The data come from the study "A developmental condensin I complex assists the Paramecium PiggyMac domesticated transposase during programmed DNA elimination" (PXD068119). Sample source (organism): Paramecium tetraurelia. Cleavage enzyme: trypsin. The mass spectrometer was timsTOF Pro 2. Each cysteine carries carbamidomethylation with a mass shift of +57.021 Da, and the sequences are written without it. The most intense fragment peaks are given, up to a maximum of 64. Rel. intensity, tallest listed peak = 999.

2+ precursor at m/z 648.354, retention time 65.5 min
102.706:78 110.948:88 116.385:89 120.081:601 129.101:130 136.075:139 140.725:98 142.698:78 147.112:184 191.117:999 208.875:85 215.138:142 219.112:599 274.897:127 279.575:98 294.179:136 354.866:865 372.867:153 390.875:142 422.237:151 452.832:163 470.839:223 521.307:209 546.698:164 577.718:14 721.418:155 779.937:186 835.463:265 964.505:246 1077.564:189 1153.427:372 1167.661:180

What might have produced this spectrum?
1. AFLENSIVQFK	firm, 99%

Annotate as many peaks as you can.
y(1)+	147.112
y(2)+	294.179
y(3)+	422.237
y(4)+	521.307
y(6)+	721.418
y(7)+	835.463
y(8)+	964.505
b(2)+	219.112
y(1)-H2O+	129.101
a(2)+	191.117
immonium F	120.081